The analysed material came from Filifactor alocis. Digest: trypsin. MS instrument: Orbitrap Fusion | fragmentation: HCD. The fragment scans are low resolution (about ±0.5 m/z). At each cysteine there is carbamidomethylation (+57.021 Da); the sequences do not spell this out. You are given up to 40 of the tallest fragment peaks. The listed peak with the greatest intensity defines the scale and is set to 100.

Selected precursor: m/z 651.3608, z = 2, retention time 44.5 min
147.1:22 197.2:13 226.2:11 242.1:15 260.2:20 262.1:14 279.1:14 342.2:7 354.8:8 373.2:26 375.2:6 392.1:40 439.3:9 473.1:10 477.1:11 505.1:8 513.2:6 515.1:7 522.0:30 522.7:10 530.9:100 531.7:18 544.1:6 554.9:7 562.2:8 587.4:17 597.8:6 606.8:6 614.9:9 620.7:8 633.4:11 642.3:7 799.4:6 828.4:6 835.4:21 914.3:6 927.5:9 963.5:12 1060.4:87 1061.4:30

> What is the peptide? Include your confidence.
KLPQTEMVLDK (confident, 99%)

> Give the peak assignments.
mz,ion
147.1,y1
242.1,b2
262.1,y2
375.2,y3
439.3,a4
522.0,y9-H2O(2+)
530.9,y9(2+)
587.4,y10(2+) or y5-H2O
642.3,precursor-H2O(2+)
828.4,b7
835.4,y7
927.5,b8
963.5,y8
1060.4,y9
1061.4,y9 iso1